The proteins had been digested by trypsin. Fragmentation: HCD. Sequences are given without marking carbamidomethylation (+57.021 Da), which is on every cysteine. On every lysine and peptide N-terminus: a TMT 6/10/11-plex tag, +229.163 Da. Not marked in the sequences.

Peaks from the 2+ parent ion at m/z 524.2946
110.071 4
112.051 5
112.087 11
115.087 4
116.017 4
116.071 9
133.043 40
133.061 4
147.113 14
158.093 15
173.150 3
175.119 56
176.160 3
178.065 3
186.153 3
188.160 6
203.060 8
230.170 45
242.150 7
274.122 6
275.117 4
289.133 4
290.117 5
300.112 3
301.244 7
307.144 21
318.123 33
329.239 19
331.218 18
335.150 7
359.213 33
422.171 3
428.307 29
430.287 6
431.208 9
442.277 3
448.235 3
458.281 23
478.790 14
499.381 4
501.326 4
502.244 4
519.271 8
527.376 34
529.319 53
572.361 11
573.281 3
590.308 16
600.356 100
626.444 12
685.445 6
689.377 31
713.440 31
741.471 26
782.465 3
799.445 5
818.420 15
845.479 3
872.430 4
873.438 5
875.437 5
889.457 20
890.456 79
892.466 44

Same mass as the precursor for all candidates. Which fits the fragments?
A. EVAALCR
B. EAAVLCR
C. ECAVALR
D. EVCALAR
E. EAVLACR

EVAALCR, candidate A.

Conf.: firm
Fragment annotation: 112.09 [imm R-NH3]; 133.04 [imm C(cam)]; 158.09 [y1-NH3]; 175.12 [y1]; 230.17 [intact tag]; 242.15 [int(VAA)]; 274.12 [int(LC)]; 318.12 [y2-NH3]; 331.22 [a1]; 335.15 [y2]; 359.21 [b1]; 430.29 [a2]; 431.21 [y3-NH3]; 448.24 [y3]; 458.28 [b2]; 501.33 [a3]; 502.24 [y4-NH3]; 519.27 [y4]; 529.32 [b3]; 572.36 [a4]; 573.28 [y5-NH3]; 590.31 [y5]; 600.36 [b4]; 685.45 [a5]; 689.38 [y6]; 713.44 [b5]